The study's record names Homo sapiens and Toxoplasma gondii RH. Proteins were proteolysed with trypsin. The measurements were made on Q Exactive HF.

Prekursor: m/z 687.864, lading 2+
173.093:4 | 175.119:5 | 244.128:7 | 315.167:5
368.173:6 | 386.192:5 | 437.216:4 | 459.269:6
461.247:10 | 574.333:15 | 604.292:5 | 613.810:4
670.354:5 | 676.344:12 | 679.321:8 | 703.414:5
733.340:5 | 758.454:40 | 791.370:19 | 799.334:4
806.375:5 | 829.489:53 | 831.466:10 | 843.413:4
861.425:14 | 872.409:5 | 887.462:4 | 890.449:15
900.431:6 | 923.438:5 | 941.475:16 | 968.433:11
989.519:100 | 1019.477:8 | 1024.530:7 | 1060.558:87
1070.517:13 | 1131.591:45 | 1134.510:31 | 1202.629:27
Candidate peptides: {"TAAAAC[Carbamidomethyl]AALLSQAR": "99%"}
Matched intensity: 62%
Bonds covered: 9 of 13
From protein: DNA mismatch repair protein, putative (BN1205_073500, B9QB13)
Organism: Toxoplasma gondii
Observed mass: 1373.713 Da
Order taken from the database: T1-A2, A8-L9, S11-A13
Peak annotations:
ion	m/z
b2	173.093
y1	175.119
b3	244.128
b4	315.167
y4	461.247
y5	574.333
y7	758.454
y8	829.489
y9	989.519
y10	1060.558
y11	1131.591
y12	1202.629